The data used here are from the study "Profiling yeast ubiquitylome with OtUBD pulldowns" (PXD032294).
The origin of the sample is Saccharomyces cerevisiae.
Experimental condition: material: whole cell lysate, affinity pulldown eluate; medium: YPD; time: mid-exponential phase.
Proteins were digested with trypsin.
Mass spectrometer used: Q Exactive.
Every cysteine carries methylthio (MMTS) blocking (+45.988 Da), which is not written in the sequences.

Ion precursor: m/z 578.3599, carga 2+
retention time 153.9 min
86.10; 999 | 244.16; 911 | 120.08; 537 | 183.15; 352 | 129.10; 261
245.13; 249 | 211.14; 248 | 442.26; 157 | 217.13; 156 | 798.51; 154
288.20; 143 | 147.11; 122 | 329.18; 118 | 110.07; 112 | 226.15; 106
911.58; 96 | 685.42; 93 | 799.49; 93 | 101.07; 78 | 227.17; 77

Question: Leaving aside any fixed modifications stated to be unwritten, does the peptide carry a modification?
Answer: No, there is none to report.

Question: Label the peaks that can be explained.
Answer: y1+ 147.11, y2+ 244.16, y6+ 685.42, y7+ 798.51, y8+ 911.58, b2+ 245.13, y1-H2O+ 129.10, y2-H2O+ 226.15, a2+ 217.13, internal-PI-CO 183.15, internal-PI 211.14, internal-IL 227.17, internal-LTN 329.18, internal-ILTN 442.26, Imm-L/I 86.10, Imm-F 120.08

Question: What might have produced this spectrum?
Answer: FPILTNLIPK
Conf.: high, 99%
Could also be: none found

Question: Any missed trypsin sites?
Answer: No missed cleavages.

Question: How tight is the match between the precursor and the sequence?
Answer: Compared with the calculated m/z (578.3604), the error amounts to -0.9 ppm.

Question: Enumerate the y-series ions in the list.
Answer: y1, y2, y6, y7 and y8.

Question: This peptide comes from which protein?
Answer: Midasin (MDN1, Q12019), residues 474 to 483.